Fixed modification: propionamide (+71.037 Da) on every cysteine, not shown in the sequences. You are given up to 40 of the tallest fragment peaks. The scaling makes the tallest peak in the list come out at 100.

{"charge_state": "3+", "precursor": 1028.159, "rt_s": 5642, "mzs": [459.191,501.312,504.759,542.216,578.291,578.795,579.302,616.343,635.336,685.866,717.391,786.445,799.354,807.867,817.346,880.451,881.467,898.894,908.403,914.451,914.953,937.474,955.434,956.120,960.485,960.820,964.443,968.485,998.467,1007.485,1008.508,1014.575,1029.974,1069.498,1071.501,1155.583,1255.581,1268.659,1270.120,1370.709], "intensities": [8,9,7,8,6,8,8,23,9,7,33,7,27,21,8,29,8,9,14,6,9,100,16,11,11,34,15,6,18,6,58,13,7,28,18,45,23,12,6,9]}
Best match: AEPPQCTSLAWSADGQTLFAGYTDNLVR
Estimated confidence: very likely
Modifications: only the fixed ones
Formula: C135H204N36O45S
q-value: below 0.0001
Source protein: Small ribosomal subunit protein RACK1 (RACK1, P63244)
Residues: 281-308
Order not shown by the fragments: A1-L9, S12-T17, N25-R28
Explained peaks: y8 = 937.474; y9 = 1008.508; y10 = 1155.583; y6 = 717.391; y7 = 880.451; b10 = 1069.498; y5 = 616.343; b11 = 1255.581; b9 = 998.467; y11 = 1268.659; y17++ isotope = 914.953; y4 = 501.312; y10++ 2nd isotope = 579.302; y10++ isotope = 578.795; y9++ = 504.759; y10++ = 578.291; y18++ = 1007.485; y17++ = 914.451

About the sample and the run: Taxonomy: Homo sapiens. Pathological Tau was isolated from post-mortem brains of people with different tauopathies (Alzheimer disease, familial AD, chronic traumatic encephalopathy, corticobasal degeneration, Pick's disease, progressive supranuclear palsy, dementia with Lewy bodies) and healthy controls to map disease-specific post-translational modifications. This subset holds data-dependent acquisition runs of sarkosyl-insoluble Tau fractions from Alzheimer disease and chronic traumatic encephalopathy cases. The sample: material: cerebral cortex; clinical group: chronic traumatic encephalopathy; extract: sarkosyl-insoluble fraction. The digestion used trypsin. Mass spectrometer: timsTOF Pro.